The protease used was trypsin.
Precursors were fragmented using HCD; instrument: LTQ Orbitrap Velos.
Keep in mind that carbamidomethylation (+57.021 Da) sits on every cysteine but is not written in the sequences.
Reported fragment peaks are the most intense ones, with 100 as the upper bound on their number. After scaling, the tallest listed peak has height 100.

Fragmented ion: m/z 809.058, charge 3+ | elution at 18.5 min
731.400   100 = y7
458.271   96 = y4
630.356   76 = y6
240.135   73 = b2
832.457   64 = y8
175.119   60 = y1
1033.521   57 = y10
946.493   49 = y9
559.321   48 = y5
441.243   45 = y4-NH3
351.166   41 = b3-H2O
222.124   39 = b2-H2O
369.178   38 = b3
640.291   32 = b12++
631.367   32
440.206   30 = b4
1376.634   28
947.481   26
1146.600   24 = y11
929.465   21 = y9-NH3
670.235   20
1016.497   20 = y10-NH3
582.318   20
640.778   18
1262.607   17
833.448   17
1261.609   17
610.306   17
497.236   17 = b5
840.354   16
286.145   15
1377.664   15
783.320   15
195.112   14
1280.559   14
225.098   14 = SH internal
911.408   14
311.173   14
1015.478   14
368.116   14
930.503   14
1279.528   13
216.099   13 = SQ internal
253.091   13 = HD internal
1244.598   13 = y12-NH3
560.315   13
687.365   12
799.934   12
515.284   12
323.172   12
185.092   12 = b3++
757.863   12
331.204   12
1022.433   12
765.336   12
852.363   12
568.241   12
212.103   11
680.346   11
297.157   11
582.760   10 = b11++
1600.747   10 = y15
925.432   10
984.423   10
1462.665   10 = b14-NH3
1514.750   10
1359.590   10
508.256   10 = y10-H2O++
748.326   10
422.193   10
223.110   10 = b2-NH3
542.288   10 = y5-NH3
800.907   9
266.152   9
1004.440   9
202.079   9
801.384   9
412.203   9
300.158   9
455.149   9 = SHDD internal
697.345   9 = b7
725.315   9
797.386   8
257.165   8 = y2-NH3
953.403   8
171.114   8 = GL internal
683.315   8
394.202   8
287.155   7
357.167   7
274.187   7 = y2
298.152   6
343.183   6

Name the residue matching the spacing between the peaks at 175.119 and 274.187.
The gap is 99.068, which matches valine (V), residue mass 99.068.

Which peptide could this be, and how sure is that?
[Gln->pyro-Glu]-QKEAGLSQSHDDLSNTTATPSVR (prob. 99%)

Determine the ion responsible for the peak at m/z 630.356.
m/z 630.356, ion y6, the last 6 residues (ATPSVR), charge 1+.

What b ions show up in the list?
b2, b3, b4, b5, b7, b11 and b12.

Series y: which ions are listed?
y1, y2, y4, y5, y6, y7, y8, y9, y10, y11 and y15.

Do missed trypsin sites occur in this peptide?
Missed cleavage count: 1; located after K2.